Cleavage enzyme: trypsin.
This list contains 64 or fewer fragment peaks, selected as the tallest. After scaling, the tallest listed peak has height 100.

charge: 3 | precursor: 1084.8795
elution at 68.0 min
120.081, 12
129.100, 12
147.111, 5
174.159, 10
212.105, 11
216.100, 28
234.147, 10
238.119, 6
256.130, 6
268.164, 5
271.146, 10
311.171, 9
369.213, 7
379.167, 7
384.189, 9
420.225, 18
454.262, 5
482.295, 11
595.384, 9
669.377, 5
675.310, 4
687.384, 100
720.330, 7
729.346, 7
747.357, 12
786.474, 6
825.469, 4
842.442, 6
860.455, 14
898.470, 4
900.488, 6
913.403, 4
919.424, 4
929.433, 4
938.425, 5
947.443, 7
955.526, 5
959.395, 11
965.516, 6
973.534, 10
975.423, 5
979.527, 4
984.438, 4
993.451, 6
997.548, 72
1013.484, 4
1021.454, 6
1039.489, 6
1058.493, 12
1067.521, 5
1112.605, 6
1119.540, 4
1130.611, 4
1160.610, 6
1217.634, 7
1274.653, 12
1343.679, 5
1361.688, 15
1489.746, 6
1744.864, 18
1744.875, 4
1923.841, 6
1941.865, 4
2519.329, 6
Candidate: SQYPGTLIITEGTFPSAQSGGYPNVPGIWSK (0.99)
Elemental formula: C149H222N36O46 | Theoretical neutral mass: 3251.6139 Da | Explained intensity: 71% | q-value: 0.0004 | Residues the ladder does not order: S1-Q2, P4-L7, T10-T13, P15-A17, Q18-S19, N24-V25, P26-I28
What each peak is: 120.081 = imm. F, 147.111 = y1, 212.105 = int(PN), 216.100 = b2, 234.147 = y2, 238.119 = int(PGT-18), 256.130 = int(PGT), 268.164 = int(PGI), 311.171 = int(PNV), 369.213 = int(PGTL), 379.167 = b3, 384.189 = int(PSAQ), 420.225 = y3, 482.295 = int(PGTLI), 595.384 = int(PGTLII), 669.377 = y6-18, 687.384 = y6, 729.346 = b7-18, 747.357 = b7, 842.442 = b8-18, 860.455 = b8, 900.488 = y8, 955.526 = b9-18, 973.534 = b9, 979.527 = y9-18, 997.548 = y9, 1160.610 = y10, 1217.634 = y11, 1274.653 = y12, 1343.679 = b13-18, 1361.688 = b13, 1489.746 = y14, 1744.864 = y17